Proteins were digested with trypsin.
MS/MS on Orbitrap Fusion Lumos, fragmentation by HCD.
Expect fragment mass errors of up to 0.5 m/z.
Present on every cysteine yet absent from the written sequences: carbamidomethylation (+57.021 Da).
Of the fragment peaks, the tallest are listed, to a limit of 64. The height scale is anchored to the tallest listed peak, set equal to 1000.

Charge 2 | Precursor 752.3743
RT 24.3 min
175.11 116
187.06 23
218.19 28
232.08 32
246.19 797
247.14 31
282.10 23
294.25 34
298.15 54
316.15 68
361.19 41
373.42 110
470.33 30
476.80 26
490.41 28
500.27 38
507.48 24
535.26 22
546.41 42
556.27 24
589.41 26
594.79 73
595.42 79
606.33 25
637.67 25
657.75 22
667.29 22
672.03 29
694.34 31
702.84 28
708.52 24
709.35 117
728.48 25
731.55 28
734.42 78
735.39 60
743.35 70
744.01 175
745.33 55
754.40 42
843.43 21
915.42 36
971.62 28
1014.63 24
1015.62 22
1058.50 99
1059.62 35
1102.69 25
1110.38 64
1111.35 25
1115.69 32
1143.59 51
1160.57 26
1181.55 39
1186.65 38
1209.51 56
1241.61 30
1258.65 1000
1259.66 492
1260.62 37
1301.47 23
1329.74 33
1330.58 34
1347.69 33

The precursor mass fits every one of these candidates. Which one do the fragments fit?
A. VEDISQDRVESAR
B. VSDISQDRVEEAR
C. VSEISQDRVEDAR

VSEISQDRVEDAR, choice C.

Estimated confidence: 99%
Explained peaks: 175.11 -> y1; 187.06 -> b2; 246.19 -> y2; 298.15 -> b3-H2O; 316.15 -> b3; 361.19 -> y3; 373.42 -> y6++; 589.41 -> y5; 594.79 -> y10++; 702.84 -> y12++; 743.35 -> precursor-H2O++; 745.33 -> y6; 843.43 -> y7-NH3; 915.42 -> b8; 1014.63 -> b9; 1058.50 -> y9-NH3; 1059.62 -> y9-NH3 M+1; 1143.59 -> b10; 1241.61 -> b11-NH3; 1258.65 -> b11; 1259.66 -> b11 M+1; 1329.74 -> b12; 1330.58 -> b12 M+1